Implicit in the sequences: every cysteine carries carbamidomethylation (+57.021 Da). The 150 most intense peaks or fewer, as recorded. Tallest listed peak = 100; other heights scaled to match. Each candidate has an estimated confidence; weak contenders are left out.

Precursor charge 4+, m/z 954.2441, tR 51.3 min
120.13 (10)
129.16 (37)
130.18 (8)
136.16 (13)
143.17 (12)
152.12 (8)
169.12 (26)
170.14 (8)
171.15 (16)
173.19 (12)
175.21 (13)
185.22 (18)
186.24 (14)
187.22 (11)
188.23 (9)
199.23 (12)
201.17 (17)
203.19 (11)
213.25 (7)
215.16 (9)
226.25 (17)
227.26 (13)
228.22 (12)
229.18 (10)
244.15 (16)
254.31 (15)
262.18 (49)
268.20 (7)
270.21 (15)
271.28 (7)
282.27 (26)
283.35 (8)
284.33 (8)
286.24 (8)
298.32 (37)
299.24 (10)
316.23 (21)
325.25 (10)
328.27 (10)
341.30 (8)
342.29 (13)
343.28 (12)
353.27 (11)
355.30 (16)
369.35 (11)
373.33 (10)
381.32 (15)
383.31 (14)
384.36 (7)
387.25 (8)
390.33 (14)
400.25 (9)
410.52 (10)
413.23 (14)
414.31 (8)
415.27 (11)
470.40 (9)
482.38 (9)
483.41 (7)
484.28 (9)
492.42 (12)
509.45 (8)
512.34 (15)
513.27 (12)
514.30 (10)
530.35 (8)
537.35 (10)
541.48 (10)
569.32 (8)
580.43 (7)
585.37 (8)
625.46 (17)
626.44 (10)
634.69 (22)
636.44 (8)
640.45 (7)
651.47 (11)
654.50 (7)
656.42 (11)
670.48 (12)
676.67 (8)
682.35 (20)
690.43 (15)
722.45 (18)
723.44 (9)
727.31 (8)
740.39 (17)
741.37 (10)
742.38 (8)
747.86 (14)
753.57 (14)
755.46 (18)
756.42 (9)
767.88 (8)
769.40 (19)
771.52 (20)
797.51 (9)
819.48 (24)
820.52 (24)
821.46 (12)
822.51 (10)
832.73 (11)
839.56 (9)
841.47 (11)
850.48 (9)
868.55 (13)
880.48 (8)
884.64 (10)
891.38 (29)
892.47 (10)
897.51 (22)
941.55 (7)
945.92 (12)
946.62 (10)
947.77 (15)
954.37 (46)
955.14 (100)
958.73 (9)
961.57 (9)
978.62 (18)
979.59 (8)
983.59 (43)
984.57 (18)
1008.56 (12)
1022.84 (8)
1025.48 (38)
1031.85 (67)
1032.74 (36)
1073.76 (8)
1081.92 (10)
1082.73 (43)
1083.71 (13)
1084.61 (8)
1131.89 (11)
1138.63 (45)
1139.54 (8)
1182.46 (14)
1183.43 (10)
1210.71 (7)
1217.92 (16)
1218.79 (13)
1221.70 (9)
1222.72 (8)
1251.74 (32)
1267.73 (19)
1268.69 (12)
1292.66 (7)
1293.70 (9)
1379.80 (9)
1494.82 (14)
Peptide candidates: {"DKPEDAVLDVQGIATVTPAIVQACTQDKQANFKDK": "confident"}
Mods: only the fixed ones; Share of listed intensity explained: 23%; Cleavages seen: 19 of 34; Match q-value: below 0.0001; Protein: Acid stress chaperone HdeA (hdeA, P0AET0); Position in protein: 64-98; Species: Escherichia coli; Observed mass: 3812.947 Da; Order not shown by the fragments: D1-P3, D9-Q11, T15-T17, P18-I20, V21-T25, Q26-D27, K28-Q29, D34-K35
Fragment annotation: 262.18 y2, 390.33 y3, 537.35 y4, 651.47 y5, 722.45 y6, 978.62 y8, 1221.70 y10, 891.38 y15^2+, 1031.85 y18^2+, 1182.46 y21^2+, 1217.92 y22^2+, 341.30 b3, 470.40 b4, 585.37 b5, 656.42 b6, 755.46 b7, 868.55 b8, 1210.71 b11, 1267.73 b12, 634.69 b12^2+, 129.16 y1-H2O, 226.25 b2-H2O, 244.15 b2 or y2-H2O, 850.48 y7 or b8-H2O, 120.13 imm. F, 723.44 y6 isotope, 756.42 b7 isotope, 979.59 y8 isotope, 1222.72 y10 isotope, 1268.69 b12 isotope

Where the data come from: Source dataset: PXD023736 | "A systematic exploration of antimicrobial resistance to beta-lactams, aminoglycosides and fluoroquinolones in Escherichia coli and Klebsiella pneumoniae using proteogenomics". Taxon: Escherichia coli. Sample details: material: cell pellet; medium: Mueller-Hinton II broth; time: overnight culture. The proteins had been digested by trypsin. Instrument and fragmentation method: Orbitrap Fusion Lumos, HCD. MS2 resolution: low (0.5 m/z tolerance).